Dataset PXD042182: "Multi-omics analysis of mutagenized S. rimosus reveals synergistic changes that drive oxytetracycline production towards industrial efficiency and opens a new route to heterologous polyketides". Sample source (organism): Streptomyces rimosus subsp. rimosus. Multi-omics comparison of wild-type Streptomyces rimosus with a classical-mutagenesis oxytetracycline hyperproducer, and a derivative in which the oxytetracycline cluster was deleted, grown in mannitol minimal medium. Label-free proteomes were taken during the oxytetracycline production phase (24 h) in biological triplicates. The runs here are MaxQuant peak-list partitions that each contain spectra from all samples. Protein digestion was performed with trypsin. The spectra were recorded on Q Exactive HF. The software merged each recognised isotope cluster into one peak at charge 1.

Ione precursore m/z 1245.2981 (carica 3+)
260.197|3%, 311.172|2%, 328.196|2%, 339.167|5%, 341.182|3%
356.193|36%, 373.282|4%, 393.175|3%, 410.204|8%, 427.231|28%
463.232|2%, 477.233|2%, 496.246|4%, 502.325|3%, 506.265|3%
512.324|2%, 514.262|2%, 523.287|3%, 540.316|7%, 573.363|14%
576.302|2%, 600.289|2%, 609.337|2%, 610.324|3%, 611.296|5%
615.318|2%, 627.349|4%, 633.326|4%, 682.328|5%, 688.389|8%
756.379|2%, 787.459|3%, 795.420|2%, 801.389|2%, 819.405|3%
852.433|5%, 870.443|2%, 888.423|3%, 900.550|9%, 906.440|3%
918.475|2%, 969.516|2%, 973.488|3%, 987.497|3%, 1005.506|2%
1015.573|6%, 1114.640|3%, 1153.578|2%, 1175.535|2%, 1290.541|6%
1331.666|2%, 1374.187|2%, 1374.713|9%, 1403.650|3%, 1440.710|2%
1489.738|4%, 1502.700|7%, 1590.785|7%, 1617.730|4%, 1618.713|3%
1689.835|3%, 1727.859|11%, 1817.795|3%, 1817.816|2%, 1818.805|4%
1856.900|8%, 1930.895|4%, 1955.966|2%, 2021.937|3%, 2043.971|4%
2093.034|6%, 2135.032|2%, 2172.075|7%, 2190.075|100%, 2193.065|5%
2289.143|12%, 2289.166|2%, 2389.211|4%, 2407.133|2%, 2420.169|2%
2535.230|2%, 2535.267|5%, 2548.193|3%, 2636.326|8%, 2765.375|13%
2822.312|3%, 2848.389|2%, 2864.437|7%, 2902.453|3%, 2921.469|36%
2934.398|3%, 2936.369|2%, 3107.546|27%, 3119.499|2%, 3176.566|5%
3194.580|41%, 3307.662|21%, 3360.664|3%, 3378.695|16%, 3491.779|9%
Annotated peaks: 260.20 [y2 +LK] | 373.28 [y3 +L] | 502.33 [y4 +E] | 573.36 [y5 +A] | 688.39 [y6 +D] | 787.46 [y7 +V] | 900.55 [y8 +L] | 1015.57 [y9 +D] | 1114.64 [y10 +V] | 1374.71 [y12 +EM] | 1489.74 [y13 +D] | 1590.79 [y14 +T] | 1727.86 [y15 +H] | 1856.90 [y16 +E] | 1955.97 [y17 +V] | 2093.03 [y18 +H] | 2190.08 [y19 +P] | 2289.14 [y20 +V] | 2535.27 [y22 +FV] | 2636.33 [y23 +T] | 2765.38 [y24 +E] | 2864.44 [y25 +V] | 2921.47 [y26 +G] | 3107.55 [y27 +W] | 3194.58 [y28 +S] | 3307.66 [y29 +L] | 3378.70 [y30 +A] | 1689.84 [y30^2+] | 3491.78 [y31 +L] | 356.19 [b3 +NQL] | 427.23 [b4 +A] | 540.32 [b5 +L] | 627.35 [b6 +S] | 870.44 [b8 +WG] | 969.52 [b9 +V] | 2172.08 [y19-H2O] | 1374.19 [y24-H2O^2+] | 3176.57 [y28-H2O] | 3360.66 [y30-H2O] | 339.17 [b3-NH3] | 410.20 [b4-NH3] | 523.29 [b5-NH3] | 609.34 [b6-H2O] | 610.32 [b6-NH3] | 795.42 [b7-H2O] | 852.43 [b8-H2O] | 328.20 [a3] | 463.23 [PHVE internal] | 477.23 [VETF internal] | 600.29 [PHVEH internal]
Candidate: NQLALSWGVETFVVPHVEHTDEMVDLVDAELLK (0.99)
Modified residues: none | Elemental formula: C168H261N41O53S | Calculated mass: 3732.8709 Da | Precursor mass error: +0.4 ppm | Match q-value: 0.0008 | Protein match: Pyruvate kinase (pyk1, A0ABY3YYB1) | Location: 406-438 | Protein's organism: Streptomyces rimosus | Precursor neutral mass: 3732.872 Da | Residues whose order the peaks leave open: N1-Q2, F12-V13, E22-M23, L32-K33